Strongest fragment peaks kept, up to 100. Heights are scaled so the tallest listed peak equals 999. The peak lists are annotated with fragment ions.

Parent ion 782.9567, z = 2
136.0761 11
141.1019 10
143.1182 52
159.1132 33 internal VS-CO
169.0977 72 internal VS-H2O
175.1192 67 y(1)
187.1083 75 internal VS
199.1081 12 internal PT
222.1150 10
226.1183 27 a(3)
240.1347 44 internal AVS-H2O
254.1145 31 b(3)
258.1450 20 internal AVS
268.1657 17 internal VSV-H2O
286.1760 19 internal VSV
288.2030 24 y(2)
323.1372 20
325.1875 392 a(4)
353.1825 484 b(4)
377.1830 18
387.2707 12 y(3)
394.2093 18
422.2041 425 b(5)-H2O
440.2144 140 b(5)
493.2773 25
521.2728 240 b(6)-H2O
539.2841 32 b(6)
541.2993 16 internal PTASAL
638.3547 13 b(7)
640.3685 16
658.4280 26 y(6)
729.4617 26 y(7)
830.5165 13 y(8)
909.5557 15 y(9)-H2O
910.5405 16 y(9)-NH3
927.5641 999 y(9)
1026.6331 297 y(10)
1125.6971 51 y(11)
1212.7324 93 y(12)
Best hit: (pyro)-QAAVSVVPTASALVIR
Conf.: very strong
PTMs: cyclisation to pyroglutamate on the N-terminus; Chemical formula: C70H121N19O21; Monoisotopic mass: 1563.8984 Da; Bond coverage: 11 of 15; Protein: 60S ribosomal protein L12 (SMACR_04007, A0A8S8ZKE5); Residues: 68-83; Species: Sordaria macrospora; Observed mass: 1563.899 Da; Residues whose order the peaks leave open: Q1-A3, S11-L13

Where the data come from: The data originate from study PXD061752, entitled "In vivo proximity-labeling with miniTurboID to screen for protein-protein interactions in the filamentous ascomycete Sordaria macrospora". Biological source: Sordaria macrospora. The digestion used trypsin. The instrument in this experiment was Q Exactive HF. Note that fragments of known charge are reported as if singly charged.